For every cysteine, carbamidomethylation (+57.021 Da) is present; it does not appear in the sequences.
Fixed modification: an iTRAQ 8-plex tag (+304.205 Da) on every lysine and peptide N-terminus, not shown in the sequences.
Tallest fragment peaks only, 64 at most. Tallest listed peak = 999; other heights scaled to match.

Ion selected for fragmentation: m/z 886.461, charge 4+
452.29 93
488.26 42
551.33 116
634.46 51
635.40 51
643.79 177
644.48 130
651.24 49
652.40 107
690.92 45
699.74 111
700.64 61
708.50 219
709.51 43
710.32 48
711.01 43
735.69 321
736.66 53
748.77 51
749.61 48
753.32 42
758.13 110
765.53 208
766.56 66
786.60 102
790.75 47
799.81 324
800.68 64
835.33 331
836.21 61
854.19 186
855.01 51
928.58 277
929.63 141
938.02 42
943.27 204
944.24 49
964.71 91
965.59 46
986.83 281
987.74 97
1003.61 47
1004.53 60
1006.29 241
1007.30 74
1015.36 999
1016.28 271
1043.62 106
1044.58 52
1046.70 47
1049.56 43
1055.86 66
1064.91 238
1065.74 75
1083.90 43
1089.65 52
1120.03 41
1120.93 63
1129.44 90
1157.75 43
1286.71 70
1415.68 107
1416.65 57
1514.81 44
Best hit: M(ox)VTLYDNEEVGSESAQGAQSLLTELILRR, 99%
Mods: oxidation on M1
Formula: C144[13C]7H252N41[15N]O53S
Theoretical neutral mass: 3541.8241 Da
Intensity explained: 67%
From protein: Aspartyl aminopeptidase (Dnpep, A6JW17)
Position in protein: 299-327
Neutral mass: 3541.815 Da
Fragment matches: 1015.36 y19²⁺, 835.33 y15²⁺, 799.81 y14²⁺, 735.69 y13²⁺, 986.83 y18²⁺, 928.58 b5, 1006.29 y19-H2O²⁺, 1064.91 y20²⁺, 708.50 b9²⁺, 765.53 b4, 943.27 y17²⁺, 929.63 b5+i, 551.33 b2, 758.13 b10²⁺, 1415.68 b9, 652.40 b3, 1043.62 b6, 786.60 b11²⁺, 452.29 b1, 964.71 b15-H2O²⁺ or y26³⁺, 1129.44 y21²⁺, 1286.71 b8, 766.56 b4+i, 1416.65 b9+i, 1044.58 b6+i, 634.46 b3-H2O, 1514.81 b10, 1157.75 b7, 938.02 b14²⁺

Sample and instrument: This one is from Rattus rattus. Conditions of this sample: material: INS-1E insulinoma cells; strain: INS-1E. The enzyme used for digestion was trypsin. Instrument: LTQ Orbitrap Velos, CID. The fragment scans are low resolution (about ±0.5 m/z).